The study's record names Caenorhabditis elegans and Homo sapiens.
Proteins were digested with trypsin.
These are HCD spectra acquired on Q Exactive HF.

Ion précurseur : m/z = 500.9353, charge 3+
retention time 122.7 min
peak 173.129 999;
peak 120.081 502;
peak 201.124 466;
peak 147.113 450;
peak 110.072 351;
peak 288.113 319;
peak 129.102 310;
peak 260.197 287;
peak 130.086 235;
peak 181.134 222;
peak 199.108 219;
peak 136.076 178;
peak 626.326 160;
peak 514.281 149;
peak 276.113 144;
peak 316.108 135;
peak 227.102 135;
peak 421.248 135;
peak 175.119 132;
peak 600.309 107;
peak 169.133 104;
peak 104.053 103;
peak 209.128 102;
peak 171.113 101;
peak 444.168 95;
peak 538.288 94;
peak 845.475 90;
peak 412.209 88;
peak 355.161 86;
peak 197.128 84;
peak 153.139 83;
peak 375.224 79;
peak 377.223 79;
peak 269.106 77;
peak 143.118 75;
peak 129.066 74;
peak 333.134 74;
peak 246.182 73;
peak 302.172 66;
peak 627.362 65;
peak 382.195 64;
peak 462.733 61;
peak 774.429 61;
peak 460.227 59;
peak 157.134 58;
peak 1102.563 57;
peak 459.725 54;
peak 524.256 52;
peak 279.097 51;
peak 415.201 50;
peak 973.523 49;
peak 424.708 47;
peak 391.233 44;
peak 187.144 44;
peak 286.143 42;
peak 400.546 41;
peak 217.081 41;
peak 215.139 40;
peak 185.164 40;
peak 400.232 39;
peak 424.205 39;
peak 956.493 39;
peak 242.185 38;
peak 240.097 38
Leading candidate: SLTPEQAFIHMVK
Match confidence: almost certain, 99%
PTMs: none
Elemental formula: C68H109N17O19S
Matched intensity: 60%
Bond coverage: 11 of 12
Observed mass: 1499.784 Da
Matched peaks:
147.113: y1
246.182: y2
377.223: y3
514.281: y4
627.362: y5
774.429: y6
845.475: y7
973.523: y8
1102.563: y9
600.309: y10 2+
400.546: y10 3+
201.124: b2
302.172: b3
129.102: y1-H2O
130.086: y1-NH3
956.493: y8-NH3
173.129: a2
171.113: internal TP-CO
187.144: internal LT-CO
197.128: internal LT-H2O
199.108: internal TP
215.139: internal LT
227.102: internal PE
269.106: internal HM
355.161: internal PEQ
104.053: imm M
110.072: imm H
120.081: imm F